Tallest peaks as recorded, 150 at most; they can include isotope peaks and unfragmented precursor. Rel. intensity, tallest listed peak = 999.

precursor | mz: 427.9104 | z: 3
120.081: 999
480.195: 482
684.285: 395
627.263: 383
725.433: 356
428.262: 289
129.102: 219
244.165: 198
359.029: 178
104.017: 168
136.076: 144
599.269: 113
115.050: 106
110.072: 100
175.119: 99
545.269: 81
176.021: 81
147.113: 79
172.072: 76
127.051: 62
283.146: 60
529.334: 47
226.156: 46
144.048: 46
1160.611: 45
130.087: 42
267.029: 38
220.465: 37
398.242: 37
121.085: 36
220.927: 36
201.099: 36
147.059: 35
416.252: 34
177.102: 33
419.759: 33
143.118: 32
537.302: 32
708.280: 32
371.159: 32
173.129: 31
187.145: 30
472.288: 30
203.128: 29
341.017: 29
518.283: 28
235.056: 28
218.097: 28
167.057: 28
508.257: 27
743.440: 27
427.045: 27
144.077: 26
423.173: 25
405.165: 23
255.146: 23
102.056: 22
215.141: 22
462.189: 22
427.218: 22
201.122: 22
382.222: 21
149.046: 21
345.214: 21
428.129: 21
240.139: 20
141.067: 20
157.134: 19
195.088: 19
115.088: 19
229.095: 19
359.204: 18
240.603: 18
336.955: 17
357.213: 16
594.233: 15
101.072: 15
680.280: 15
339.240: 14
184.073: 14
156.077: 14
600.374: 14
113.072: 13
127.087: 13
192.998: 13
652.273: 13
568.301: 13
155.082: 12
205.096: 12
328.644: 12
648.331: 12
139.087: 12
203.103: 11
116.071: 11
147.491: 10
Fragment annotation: 129.10: y1-H2O | 130.09: y1-NH3 | 147.11: y1 | 226.16: y2-H2O | 244.17: y2 | 345.21: y3 | 357.21: b3 | 398.24: y4-H2O | 416.25: y4 | 529.33: y5 | 600.37: y6
Candidate peptides:
1. LKDPNNALATPK (confidence 90%)
Elemental formula: C56H96N16O18 | Theoretical neutral mass: 1280.7089 Da | Intensity explained: 12% | Bonds covered: 7 of 11 | Precursor neutral mass: 1280.709 Da | Residues whose order the peaks leave open: L1-D3, P4-N6

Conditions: Digestion enzyme: trypsin. Acquired on Orbitrap Fusion. Multiply charged fragments may be listed at their singly charged m/z, since the data were charge-deconvoluted.